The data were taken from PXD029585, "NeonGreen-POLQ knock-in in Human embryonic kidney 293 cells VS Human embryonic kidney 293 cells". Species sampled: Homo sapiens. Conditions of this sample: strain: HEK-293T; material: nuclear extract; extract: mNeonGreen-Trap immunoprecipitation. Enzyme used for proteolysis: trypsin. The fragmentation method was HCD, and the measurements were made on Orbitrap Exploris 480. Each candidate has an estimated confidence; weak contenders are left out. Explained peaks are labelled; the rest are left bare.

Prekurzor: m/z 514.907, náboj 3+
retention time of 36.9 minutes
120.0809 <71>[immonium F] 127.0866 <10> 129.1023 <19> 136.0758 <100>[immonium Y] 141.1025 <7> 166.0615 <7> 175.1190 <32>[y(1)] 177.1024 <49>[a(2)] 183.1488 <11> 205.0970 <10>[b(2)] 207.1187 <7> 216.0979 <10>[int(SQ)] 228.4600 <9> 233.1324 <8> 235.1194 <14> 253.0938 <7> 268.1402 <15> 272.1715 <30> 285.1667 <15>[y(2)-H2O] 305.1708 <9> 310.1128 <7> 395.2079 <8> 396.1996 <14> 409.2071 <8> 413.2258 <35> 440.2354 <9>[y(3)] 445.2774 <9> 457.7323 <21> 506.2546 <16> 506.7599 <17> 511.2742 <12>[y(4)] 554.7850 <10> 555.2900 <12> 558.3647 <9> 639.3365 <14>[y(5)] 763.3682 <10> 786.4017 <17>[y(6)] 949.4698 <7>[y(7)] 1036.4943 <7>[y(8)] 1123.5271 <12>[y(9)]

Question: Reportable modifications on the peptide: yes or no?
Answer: Nope.

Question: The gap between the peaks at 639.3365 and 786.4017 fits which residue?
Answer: The two peaks differ by 147.0652; this matches phenylalanine (F), residue mass 147.0684.

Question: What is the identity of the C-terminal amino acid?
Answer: Arginine, written R.

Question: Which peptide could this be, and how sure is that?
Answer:
1. GFSQSSYFQAHQR | confident, 99%